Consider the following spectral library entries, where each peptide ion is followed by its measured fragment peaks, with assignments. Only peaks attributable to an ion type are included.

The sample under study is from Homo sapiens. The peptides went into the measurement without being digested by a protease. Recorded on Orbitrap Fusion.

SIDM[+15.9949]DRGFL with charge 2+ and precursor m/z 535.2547
	86.096,140 (immonium L/I)
	120.081,33 (immonium F)
	132.102,29 (y1)
	173.129,352 (a2)
	201.124,85 (b2)
	316.151,10 (b3)
	435.195,27 (y7^2)
	492.293,26 (y4)
	503.256,11 (precursor-CH4SO^2)
	607.322,22 (y5)
	690.358,46 (y6-CH4SO)
	754.357,52 (y6)
	805.384,227 (y7-CH4SO)
	869.382,377 (y7)
	910.409,66 (a8)
	938.405,115 (b8)
	1069.501,999 (precursor)
Est. probability: 99%

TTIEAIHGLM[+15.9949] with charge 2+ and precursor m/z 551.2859
	86.097,138 (immonium L/I)
	110.072,64 (immonium H)
	166.055,78 (y1)
	175.110,61 (a2)
	185.094,27 (b2-H2O)
	195.090,22 (HG internal)
	203.105,84 (b2)
	215.141,16 (y2-CH4SO)
	243.137,26 (IE internal)
	298.179,44 (b3-H2O)
	308.175,19 (IHG internal)
	336.162,14 (y3)
	379.213,12 (AIHG internal)
	409.224,18 (y4-CH4SO)
	451.234,13 (EAIH internal)
	473.223,83 (y4)
	500.765,15 (y9^2)
	516.272,14 (b5)
	519.291,10 (precursor-CH4SO^2)
	586.310,31 (y5)
	657.348,95 (y6)
	722.390,19 (y7-CH4SO)
	766.414,13 (b7)
	768.378,22 (y7-H2O)
	786.390,185 (y7)
	835.475,21 (y8-CH4SO)
	899.475,363 (y8)
	936.526,72 (b9)
	1000.524,15 (y9)
	1101.576,999 (precursor)
Est. probability: 99%

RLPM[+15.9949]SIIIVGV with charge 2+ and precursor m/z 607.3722
	86.095,215 (immonium L/I)
	118.086,29 (y1)
	157.097,30 (y2-H2O)
	175.107,104 (y2)
	185.164,23 (IV-CO internal)
	213.160,19 (IV internal)
	227.176,17 (II internal)
	274.176,101 (y3)
	348.695,21 (b6-H2O^2)
	357.701,44 (b6^2)
	387.260,18 (y4)
	514.282,27 (b4)
	583.303,31 (b5-H2O)
	601.315,63 (b5)
	650.400,55 (b6-CH4SO)
	686.403,42 (a6)
	714.397,218 (b6)
	763.485,65 (b7-CH4SO)
	799.484,64 (a7)
	827.481,600 (b7)
	876.565,97 (b8-CH4SO)
	912.568,107 (a8)
	940.566,999 (b8)
	975.632,40 (b9-CH4SO)
	1011.632,26 (a9)
	1039.634,853 (b9)
	1096.657,380 (b10)
	1213.730,382 (precursor)
Est. probability: 99%

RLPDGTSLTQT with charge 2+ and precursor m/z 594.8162
	86.095,78 (immonium L/I)
	101.071,21 (immonium Q)
	120.065,20 (y1)
	230.113,105 (y2-H2O)
	231.098,34 (y2-NH3)
	248.124,35 (y2)
	270.192,30 (b2)
	332.145,21 (y3-NH3)
	349.172,32 (y3)
	462.253,65 (y4)
	465.246,21 (b4-NH3)
	482.271,111 (b4)
	539.293,20 (b5)
	622.331,30 (b6-H2O)
	640.343,53 (b6)
	699.377,42 (a7)
	709.364,61 (b7-H2O)
	727.373,155 (b7)
	840.457,253 (b8)
	913.508,45 (a9)
	923.495,69 (b9-H2O)
	941.506,298 (b9)
	1051.553,124 (b10-H2O)
	1069.564,205 (b10)
	1188.621,999 (precursor)
Est. probability: 99%